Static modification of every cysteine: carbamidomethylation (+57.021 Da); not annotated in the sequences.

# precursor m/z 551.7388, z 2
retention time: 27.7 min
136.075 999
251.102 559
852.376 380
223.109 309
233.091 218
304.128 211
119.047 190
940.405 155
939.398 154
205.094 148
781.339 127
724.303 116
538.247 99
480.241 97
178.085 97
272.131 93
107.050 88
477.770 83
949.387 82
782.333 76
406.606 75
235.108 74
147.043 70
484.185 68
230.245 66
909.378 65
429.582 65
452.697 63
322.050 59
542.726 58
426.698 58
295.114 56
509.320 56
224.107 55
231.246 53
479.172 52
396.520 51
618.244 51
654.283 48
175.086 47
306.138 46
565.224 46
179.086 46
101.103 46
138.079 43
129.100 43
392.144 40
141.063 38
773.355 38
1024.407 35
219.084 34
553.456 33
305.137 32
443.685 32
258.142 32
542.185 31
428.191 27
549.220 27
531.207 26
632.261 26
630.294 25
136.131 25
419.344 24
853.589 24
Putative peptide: YSAGADDFEK
Certainty: confident
Mods: none; Chemical formula: C48H67N11O19; Error: +1.4 ppm; Share of listed intensity explained: 57%; Protein: Small ribosomal subunit protein uS8 (rps8P, I3R7P4); Protein positions: 79-88; Protein's organism: Haloferax mediterranei; Observed mass: 1101.463 Da; Residues whose order the peaks leave open: A5-D6, D7-K10
Peak assignments: immonium Y (136.08), b2 (251.10), y8 (852.38), a2 (223.11), b2-H2O (233.09), b3-H2O (304.13), y9 iso1 (940.41), y9 (939.40), y7 (781.34), y6 (724.30), y4 (538.25), precursor-H2O++ (542.73), y8++ (426.70), b6 (565.22), int(DFE) (392.14), y2-H2O (258.14)

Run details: The origin of the sample is Haloferax mediterranei ATCC 33500. Sample conditions: strain: R-4 (ATCC 33500); material: membrane fraction (detergent micelles); genotype: wild type; treatment: anaerobic with 50 mM nitrate (denitrifying); time: 6 days anaerobic incubation; medium: 20% salt water with 0.5% yeast extract; extract: Triton X-100 solubilised membrane proteins; method: reversed-phase peptide LC, positive ESI QTOF, Auto MS/MS. The peptides come from proteins digested with trypsin. These are CID spectra.